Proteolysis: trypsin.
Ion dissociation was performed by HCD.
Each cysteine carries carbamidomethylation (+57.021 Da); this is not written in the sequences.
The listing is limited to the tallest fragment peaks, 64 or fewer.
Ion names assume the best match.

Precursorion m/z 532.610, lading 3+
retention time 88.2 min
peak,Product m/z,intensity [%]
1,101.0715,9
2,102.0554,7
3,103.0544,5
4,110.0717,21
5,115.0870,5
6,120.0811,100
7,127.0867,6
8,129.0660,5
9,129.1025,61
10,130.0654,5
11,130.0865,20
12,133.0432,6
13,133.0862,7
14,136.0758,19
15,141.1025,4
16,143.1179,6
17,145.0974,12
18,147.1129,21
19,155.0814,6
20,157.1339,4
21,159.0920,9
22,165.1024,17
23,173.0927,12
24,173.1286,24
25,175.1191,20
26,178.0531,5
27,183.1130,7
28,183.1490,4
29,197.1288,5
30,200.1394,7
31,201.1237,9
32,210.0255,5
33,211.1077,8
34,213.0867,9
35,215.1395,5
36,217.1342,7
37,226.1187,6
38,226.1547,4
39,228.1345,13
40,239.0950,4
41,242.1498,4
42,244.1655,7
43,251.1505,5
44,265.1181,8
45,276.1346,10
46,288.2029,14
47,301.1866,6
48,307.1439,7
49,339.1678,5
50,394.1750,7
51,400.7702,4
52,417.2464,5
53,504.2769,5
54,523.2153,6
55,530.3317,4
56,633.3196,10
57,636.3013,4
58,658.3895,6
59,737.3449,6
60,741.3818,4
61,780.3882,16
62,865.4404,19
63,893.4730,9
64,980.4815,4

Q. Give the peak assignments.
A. 101.0715: immonium Q, 102.0554: immonium E, 120.0811: immonium F, 129.1025: y1-H2O, 130.0865: y1-NH3, 133.0432: immonium C(cam), 147.1129: y1, 276.1346: b2, 307.1439: y2, 394.1750: y3, 523.2153: y4, 636.3013: y5, 737.3449: y6, 865.4404: y7, 980.4815: y8

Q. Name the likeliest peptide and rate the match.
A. FQLNLDKTIESCK (0.99)

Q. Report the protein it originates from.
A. MYND-type zinc finger-containing chromatin reader ZMYND8 (ZMYND8, Q9ULU4), residues 556 to 568.